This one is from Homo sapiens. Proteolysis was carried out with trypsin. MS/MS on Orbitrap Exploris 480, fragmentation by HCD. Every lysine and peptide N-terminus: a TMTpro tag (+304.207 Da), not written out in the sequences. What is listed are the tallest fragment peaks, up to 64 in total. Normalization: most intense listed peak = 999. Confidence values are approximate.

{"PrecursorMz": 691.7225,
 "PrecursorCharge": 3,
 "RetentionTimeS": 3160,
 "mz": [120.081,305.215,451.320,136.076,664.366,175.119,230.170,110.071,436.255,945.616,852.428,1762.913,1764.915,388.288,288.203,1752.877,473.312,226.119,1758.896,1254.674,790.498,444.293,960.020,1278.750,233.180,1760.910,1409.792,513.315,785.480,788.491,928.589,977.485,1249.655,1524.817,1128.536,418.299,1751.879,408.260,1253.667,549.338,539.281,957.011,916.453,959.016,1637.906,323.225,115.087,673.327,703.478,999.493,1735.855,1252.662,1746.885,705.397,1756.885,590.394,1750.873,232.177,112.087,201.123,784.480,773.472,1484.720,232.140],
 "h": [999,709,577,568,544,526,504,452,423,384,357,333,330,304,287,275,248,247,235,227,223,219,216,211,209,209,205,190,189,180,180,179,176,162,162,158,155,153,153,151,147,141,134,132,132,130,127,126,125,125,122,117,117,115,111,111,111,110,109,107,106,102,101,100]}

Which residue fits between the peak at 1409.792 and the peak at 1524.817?
A residue mass of 115.027, that of aspartate (D), matches the observed gap of 115.025.

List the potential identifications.
MLDMGFEPQIRK 99%

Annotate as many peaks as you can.
m/z 112.087: immonium R-NH3
m/z 120.081: immonium F
m/z 305.215: intact tag
m/z 408.260: a1
m/z 436.255: b1
m/z 451.320: y1
m/z 473.312: y5^2+
m/z 549.338: b2
m/z 590.394: y2-NH3
m/z 664.366: b3
m/z 703.478: y3-NH3
m/z 705.397: y9^2+
m/z 852.428: b5
m/z 928.589: y5-NH3
m/z 945.616: y5
m/z 999.493: b6
m/z 1128.536: b7
m/z 1278.750: y8
m/z 1409.792: y9
m/z 1524.817: y10
m/z 1637.906: y11

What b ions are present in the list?
b1, b2, b3, b5, b6 and b7.

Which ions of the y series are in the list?
y1, y5, y8, y9, y10 and y11.

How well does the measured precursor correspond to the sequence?
The theoretical value, m/z 691.7209, yields a relative error of +2.4 ppm.